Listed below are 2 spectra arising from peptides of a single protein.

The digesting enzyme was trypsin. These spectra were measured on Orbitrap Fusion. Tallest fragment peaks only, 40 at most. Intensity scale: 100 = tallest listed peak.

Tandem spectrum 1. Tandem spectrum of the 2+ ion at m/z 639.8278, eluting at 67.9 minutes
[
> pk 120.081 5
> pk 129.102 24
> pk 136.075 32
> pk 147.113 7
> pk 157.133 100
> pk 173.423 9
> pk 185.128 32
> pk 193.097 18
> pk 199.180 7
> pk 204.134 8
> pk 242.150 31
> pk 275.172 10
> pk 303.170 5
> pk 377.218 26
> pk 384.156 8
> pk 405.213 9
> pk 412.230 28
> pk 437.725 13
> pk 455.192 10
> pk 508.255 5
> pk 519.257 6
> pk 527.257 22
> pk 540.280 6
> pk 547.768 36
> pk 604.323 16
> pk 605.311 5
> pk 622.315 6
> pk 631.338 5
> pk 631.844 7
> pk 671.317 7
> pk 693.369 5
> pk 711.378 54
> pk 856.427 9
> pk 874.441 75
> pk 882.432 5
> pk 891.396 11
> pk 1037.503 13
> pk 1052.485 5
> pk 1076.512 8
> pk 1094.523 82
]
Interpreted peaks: 157.133 [a(2)] | 1094.523 [y(10)] | 874.441 [y(8)] | 711.378 [y(7)] | 547.768 [y(10)^2] | 185.128 [b(2)] | 136.075 [imm Y] | 242.150 [b(3)] | 412.230 [y(4)] | 377.218 [a(4)] | 129.102 [y(1)-18] | 527.257 [y(5)] | 1037.503 [y(9)] | 437.725 [y(8)^2] | 275.172 [y(3)] | 455.192 [int(GYYA)] | 405.213 [b(4)] | 856.427 [y(8)-18] | 204.134 [y(2)] | 384.156 [int(GYY)] | 1076.512 [y(10)-18] | 147.113 [y(1)] | 519.257 [y(9)^2] | 693.369 [y(7)-18]
Rank 1: AIGYYALDHAGK (confidence 0.99)

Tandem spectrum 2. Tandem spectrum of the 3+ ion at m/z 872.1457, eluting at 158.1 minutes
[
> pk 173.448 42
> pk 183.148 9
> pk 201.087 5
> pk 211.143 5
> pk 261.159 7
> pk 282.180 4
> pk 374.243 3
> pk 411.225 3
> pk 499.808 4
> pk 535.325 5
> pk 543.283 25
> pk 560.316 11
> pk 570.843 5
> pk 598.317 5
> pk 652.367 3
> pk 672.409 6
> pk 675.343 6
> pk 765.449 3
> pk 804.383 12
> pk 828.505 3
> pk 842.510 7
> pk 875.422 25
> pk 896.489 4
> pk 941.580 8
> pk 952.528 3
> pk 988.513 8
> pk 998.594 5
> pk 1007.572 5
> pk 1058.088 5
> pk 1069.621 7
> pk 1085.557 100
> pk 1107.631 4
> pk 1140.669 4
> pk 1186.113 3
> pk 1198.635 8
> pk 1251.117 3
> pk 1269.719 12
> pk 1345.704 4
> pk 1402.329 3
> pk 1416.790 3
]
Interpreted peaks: 1085.557 [y(10)] | 543.283 [y(10)^2] | 875.422 [y(8)] | 804.383 [y(7)] | 1269.719 [b(13)] | 560.316 [y(5)] | 183.148 [int(LP-28)] | 941.580 [b(9)] | 1198.635 [y(11)] | 988.513 [y(9)] | 842.510 [b(8)] | 261.159 [b(2)] | 672.409 [b(6)] | 675.343 [y(6)] | 201.087 [int(AE)] | 211.143 [int(LP)] | 998.594 [b(10)] | 1345.704 [y(12)] | 1140.669 [b(12)] | 282.180 [int(PIA)] | 374.243 [b(3)] | 1416.790 [b(14)] | 411.225 [int(PIAE)]
Rank 1: IFIQGIGLVGAAEFLPIAEDSGQIR (confidence 0.99)

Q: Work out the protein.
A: Bifunctional diguanylate cyclase/phosphodiesterase (WMQ36_24995, A0ABV1DEK7, Enterocloster hominis).

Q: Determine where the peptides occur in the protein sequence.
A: IFIQGIGLVGAAEFLPIAEDSGQIR (227-251), AIGYYALDHAGK (252-263).

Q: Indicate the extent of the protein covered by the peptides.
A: 37 out of 457 residues (8%).